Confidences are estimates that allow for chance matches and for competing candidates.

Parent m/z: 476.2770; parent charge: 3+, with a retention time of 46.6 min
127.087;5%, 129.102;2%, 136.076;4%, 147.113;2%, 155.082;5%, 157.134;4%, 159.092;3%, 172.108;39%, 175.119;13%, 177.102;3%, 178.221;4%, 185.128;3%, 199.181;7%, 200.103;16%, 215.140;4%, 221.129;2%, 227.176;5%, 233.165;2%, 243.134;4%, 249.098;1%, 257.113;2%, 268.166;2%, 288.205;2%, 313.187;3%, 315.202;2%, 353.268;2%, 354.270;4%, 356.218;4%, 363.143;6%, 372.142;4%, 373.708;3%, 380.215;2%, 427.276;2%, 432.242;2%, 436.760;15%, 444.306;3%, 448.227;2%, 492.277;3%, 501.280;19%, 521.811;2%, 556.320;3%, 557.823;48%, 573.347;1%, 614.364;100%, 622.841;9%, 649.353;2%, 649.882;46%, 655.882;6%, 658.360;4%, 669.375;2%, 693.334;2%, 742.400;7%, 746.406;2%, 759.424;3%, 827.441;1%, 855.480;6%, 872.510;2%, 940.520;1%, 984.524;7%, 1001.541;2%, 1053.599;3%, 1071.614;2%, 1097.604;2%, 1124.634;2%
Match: (cam)-AALLELWELRR (very likely, 85%)
Mods: carbamidomethylation on the N-terminus | Molecular formula: C65H107N19O17 | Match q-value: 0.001 | Protein match: Spectrin alpha chain, non-erythrocytic 1 (SPTAN1, Q13813) | Position in protein: 450-460 | Organism: Homo sapiens | Observed mass: 1425.809 Da | Residues whose order the peaks leave open: L9-R10
Fragment matches: 614.364: y9++, 557.823: y8++, 649.882: y10++, 172.108: a2, 501.280: y7++, 200.103: b2, 436.760: y6++, 175.119: y1, 742.400: y5-NH3, 984.524: y7-NH3, 199.181: int LL-CO, 855.480: y6-NH3, 227.176: int LL, 356.218: int LLE, 243.134: int LE, 215.140: int LE-CO, 157.134: int AL-CO, 313.187: b3, 556.320: y4-NH3, 185.128: int AL, 759.424: y5, 492.277: y7-H2O++, 444.306: y3, 159.092: immonium W, 427.276: y3-NH3, 1097.604: y8-NH3, 380.215: y5++, 872.510: y6, 573.347: y4

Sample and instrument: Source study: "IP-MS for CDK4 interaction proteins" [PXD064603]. Species of origin: Homo sapiens. Enzyme used for proteolysis: trypsin. Fragmentation: HCD; instrument: Orbitrap Fusion Lumos.